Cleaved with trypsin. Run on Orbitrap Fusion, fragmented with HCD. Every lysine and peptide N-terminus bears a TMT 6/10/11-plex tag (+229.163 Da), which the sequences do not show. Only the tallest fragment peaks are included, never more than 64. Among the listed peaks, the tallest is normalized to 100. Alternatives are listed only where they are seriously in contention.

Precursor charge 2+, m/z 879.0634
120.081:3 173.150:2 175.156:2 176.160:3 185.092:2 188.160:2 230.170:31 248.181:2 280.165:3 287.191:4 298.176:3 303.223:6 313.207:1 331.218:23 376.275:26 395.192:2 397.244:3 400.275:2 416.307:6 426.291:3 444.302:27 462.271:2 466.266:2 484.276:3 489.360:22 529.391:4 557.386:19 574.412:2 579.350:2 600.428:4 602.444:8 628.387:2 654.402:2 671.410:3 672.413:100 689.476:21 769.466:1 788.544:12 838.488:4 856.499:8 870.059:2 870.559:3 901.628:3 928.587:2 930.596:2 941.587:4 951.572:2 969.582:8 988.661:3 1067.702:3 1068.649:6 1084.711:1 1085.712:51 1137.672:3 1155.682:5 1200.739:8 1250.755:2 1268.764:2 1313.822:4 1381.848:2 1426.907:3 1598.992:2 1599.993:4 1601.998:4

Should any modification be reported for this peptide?
No, there is none to report.

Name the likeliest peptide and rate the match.
TLLDPSIVSILK, almost certain, 99%

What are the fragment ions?
internal PS 185.092, whole tag 230.170, internal PSI-H2O 280.165, internal PSI 298.176, a1 303.223, b1 331.218, y1 376.275, internal PSIV 397.244, a2 416.307, b2-H2O 426.291, b2 444.302, internal PSIVS 484.276, y2 489.360, a3 529.391, b3 557.386, y3 602.444, b4-H2O 654.402, b4 672.413, y4 689.476, b5 769.466, y5 788.544, b6-H2O 838.488, b6 856.499, precursor-H2O++ 870.059, precursor-H2O++ iso1 870.559, y6 901.628, a7 941.587, b7-H2O 951.572, b7 969.582, y7 988.661, y8-H2O 1067.702, b8 1068.649, y8 1085.712, b9-H2O 1137.672, b9 1155.682, y9 1200.739, b10-H2O 1250.755, b10 1268.764, y10 1313.822, b11 1381.848, y11 1426.907

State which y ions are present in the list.
y1, y2, y3, y4, y5, y6, y7, y8, y9, y10 and y11.

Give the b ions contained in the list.
b1, b2, b3, b4, b5, b6, b7, b8, b9, b10 and b11.